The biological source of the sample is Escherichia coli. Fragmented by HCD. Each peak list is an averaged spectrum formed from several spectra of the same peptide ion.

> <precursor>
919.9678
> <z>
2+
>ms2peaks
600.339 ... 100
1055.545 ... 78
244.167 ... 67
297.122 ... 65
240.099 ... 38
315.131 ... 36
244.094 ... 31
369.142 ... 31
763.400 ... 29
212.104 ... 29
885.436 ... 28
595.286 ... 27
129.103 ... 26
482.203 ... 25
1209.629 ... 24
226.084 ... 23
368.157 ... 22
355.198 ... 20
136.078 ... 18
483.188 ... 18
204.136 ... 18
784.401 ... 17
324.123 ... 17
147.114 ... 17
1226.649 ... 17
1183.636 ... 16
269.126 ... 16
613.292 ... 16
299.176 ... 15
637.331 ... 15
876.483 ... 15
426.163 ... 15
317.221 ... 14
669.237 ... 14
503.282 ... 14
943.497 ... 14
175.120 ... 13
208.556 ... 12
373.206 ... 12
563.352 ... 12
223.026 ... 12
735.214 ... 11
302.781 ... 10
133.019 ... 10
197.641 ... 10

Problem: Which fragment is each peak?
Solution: {"y(1)-H2O": 129.10, "immonium Y": 136.08, "y(1)": 147.11, "b(2)-H2O": 226.08, "b(2)": 244.09, "y(2)": 244.17, "b(3)-H2O": 297.12, "int ANI": 299.18, "b(3)": 315.13, "y(3)-H2O": 355.20, "b(4)-H2O": 368.16, "b(4)-NH3": 369.14, "y(3)": 373.21, "b(5)-H2O": 482.20, "b(5)-NH3": 483.19, "b(6)-H2O": 595.29, "b(6)": 613.29, "y(5)": 637.33, "b(7)": 784.40, "y(7)": 885.44, "b(10)": 1055.55, "y(10)-NH3": 1209.63, "y(10)": 1226.65}

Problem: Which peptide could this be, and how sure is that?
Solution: ENAANIK(+43.01)GLTFTYEPK (very high)

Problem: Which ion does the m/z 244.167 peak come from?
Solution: m/z 244.167 is y(2): the last 2 residues (PK), charge 1+.

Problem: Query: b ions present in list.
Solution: b2, b3, b6, b7 and b10.

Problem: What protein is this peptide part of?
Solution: Tryptophanase (tnaA, P0A853), residues 444 to 459.

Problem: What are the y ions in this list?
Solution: y1, y2, y3, y5, y7 and y10.